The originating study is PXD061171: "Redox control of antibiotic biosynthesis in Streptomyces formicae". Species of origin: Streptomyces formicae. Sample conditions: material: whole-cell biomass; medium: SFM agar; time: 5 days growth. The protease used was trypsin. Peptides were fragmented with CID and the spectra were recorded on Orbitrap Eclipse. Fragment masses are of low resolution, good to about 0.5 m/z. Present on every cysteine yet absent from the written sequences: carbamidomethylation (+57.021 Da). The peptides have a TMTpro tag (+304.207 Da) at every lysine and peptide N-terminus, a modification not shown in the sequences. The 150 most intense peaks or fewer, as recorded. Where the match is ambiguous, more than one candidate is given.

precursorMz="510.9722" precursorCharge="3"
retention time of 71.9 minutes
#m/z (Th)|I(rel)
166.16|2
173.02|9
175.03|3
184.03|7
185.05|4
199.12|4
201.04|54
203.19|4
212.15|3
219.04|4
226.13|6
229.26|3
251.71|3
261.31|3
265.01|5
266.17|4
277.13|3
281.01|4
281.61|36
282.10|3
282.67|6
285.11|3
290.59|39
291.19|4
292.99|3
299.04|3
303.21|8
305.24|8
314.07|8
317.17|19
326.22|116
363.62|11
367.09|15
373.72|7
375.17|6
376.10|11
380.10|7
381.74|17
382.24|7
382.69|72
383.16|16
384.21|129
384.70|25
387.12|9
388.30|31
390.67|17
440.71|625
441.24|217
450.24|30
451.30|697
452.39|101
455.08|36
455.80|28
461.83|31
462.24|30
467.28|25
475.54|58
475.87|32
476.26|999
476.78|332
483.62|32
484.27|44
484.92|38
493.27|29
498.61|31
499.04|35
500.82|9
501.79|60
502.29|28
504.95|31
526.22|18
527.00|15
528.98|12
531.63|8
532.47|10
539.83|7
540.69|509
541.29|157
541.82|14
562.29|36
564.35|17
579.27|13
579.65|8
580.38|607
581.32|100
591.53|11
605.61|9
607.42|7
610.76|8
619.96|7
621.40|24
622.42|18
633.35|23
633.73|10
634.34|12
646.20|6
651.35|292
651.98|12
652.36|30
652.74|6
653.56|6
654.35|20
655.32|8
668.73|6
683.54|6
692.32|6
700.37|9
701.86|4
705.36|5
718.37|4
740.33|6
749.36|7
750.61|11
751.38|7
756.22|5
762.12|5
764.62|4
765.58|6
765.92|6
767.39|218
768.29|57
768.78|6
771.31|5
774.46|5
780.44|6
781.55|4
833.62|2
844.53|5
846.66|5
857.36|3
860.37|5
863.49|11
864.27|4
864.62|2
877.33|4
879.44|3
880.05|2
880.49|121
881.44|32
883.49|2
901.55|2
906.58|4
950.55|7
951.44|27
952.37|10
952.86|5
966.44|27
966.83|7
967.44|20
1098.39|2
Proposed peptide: GYELLAEK - 99%
Modifications: only the fixed ones | Formula: C58[13C]14H117N11[15N]4O20 | Monoisotopic mass: 1529.8950 Da | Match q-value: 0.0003 | Organism: Streptomyces formicae | Measured neutral mass: 1529.895 Da | Order not fixed by the main ion series: G1-E3
What each peak is:
326.22: y3^2+
382.69: y4^2+
384.21: b4^2+
440.71: b5^2+
451.30: y1
452.39: y1 iso1
467.28: b6-H2O^2+
476.26: b6^2+
540.69: b7^2+
562.29: y2-H2O
580.38: y2
581.32: y2 iso1
633.35: y3-H2O
651.35: y3
654.35: b3
655.32: b3 iso1
767.39: b4
768.29: b4 iso1
880.49: b5
881.44: b5 iso1
951.44: b6
952.37: b6 iso1